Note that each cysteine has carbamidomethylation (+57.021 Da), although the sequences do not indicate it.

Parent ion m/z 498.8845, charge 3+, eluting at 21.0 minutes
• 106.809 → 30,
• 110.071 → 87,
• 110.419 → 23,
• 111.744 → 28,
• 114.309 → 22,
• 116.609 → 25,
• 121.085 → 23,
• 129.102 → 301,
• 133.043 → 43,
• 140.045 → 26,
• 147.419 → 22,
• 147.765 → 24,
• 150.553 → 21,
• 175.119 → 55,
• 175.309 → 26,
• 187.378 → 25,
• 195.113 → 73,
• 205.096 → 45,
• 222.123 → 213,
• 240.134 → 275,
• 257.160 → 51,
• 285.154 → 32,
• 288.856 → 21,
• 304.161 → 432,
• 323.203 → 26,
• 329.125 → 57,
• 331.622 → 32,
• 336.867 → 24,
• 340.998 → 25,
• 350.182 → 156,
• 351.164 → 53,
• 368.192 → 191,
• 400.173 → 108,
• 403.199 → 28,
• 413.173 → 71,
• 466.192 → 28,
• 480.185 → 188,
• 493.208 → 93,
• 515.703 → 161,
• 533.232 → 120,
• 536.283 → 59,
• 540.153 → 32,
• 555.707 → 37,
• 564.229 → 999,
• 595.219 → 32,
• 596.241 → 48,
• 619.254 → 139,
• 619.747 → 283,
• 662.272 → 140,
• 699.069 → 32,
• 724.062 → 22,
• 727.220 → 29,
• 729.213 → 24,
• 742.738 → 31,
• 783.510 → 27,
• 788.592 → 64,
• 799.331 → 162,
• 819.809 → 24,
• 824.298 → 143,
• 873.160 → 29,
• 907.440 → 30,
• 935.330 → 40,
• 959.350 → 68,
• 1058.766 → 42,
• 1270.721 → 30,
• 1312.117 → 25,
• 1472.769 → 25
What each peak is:
y(1)	175.119
y(2)	304.161
y(4)	533.232
y(5)	662.272
y(6)	799.331
y(6)^2	400.173
y(7)^2	480.185
y(8)^2	515.703
y(9)^2	564.229
b(2)	240.134
b(3)	368.192
b(5)	536.283
b(10)^2	596.241
y(10)-H2O^2	619.254
y(10)-NH3^2	619.747
b(2)-H2O	222.123
b(3)-H2O	350.182
b(3)-NH3	351.164
parent-NH3^3	493.208
int(KQ)	257.160
int(PAC)	329.125
imm. H	110.071
imm. C(cam)	133.043
Match: [Gln->pyro-Glu]-QKQPACHENDER (prob. 0.99)
Modifications: cyclisation to pyroglutamate on the N-terminus
Formula: C59H91N21O23S
Monoisotopic mass: 1493.6317 Da
Precursor mass error: -0.0 ppm
Intensity explained: 70%
Bonds covered: 9 of 11
Organism: Homo sapiens

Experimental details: The sample was obtained from Homo sapiens. Fragmentation method: HCD.